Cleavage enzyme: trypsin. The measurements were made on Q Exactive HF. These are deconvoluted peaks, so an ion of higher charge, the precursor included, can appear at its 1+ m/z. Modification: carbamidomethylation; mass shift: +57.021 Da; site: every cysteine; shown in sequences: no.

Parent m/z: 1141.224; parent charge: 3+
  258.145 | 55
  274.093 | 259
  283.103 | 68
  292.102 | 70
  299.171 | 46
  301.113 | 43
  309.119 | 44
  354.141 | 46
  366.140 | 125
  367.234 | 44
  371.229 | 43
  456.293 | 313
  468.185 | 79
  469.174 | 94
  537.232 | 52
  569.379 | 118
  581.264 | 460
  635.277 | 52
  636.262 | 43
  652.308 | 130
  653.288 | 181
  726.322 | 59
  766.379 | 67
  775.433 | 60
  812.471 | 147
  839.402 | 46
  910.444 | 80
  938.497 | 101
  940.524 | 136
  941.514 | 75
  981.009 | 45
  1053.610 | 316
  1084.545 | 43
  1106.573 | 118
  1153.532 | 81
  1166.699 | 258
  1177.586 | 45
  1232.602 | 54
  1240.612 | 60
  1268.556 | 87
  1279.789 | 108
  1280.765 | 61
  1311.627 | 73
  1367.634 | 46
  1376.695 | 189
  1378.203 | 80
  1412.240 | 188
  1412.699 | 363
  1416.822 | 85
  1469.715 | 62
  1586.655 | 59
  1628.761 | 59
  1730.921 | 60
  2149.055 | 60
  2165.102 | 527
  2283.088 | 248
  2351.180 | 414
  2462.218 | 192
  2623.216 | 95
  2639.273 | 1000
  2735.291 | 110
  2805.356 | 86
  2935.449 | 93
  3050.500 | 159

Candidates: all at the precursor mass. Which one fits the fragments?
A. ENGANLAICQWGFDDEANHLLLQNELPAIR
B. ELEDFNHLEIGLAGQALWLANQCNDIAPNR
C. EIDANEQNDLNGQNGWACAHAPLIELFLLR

A: ENGANLAICQWGFDDEANHLLLQNELPAIR. Matched ions (b and y): 16 for A, 3 for B and 1 for C.

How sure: 0.99
Identified fragments: b3-H2O at 283.103 | int ANL at 299.171 | b3 at 301.113 | b4-H2O at 354.141 | y4 at 456.293 | b5-H2O at 468.185 | b5-NH3 at 469.174 | y5 at 569.379 | b6-H2O at 581.264 | b7-H2O at 652.308 | b7-NH3 at 653.288 | b8-NH3 at 766.379 | y7 at 812.471 | y8 at 940.524 | y17++ at 981.009 | y9 at 1053.610 | y10 at 1166.699 | y11 at 1279.789 | y22-NH3++ at 1311.627 | y23++ at 1376.695 | y12 at 1416.822 | y15 at 1730.921 | y19 at 2165.102 | y20 at 2351.180 | y21-NH3 at 2462.218 | y22 at 2639.273 | y23-NH3 at 2735.291 | y24-H2O at 2805.356 | y26 at 3050.500